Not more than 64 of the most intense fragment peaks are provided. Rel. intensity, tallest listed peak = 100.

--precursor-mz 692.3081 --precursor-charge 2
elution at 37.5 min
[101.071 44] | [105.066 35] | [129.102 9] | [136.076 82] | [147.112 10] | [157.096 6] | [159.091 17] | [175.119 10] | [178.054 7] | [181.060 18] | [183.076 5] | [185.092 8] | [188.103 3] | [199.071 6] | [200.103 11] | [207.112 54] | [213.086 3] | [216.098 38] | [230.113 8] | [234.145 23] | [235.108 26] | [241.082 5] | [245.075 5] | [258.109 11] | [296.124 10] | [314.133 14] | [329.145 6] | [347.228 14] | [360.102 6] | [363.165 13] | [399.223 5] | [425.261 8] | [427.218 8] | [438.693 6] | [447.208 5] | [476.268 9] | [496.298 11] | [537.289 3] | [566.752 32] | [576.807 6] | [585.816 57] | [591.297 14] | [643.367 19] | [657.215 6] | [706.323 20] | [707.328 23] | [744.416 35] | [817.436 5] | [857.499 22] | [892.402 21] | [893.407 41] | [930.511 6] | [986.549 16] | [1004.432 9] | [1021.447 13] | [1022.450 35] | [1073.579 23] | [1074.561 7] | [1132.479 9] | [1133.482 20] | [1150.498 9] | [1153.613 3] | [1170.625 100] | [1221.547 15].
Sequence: YAQEWDDELSK (prob. 0.99)
Precursor mass error: +1.9 ppm
Explained intensity: 34%
Bonds covered: 9 of 10
Protein match: Phosphomethylpyrimidine synthase (thiC, A0A9R0P6K7)
Residues the ladder does not order: Y1-A2
Interpreted peaks: 147.11 y1, 234.15 y2, 347.23 y3, 476.27 y4, 591.30 y5, 706.32 y6, 892.40 y7, 1021.45 y8, 235.11 b2, 363.17 b3, 129.10 y1-H2O, 207.11 a2, 329.15 AQE internal, 360.10 DDE internal, 101.07 imm Q, 136.08 imm Y, 159.09 imm W

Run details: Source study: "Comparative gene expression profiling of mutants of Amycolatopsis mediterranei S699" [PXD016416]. The analysed material came from Amycolatopsis mediterranei S699. Cells lysed in SDS/DTT buffer with heat-freeze cycles and bead beating, acetone/TCA precipitation, trypsin digestion (in-solution or in-gel), nanoLC C18 reversed-phase with data-dependent MS/MS on an Orbitrap. The sample: material: cells. Proteins were cut into peptides with trypsin. Spectrometer: Q Exactive.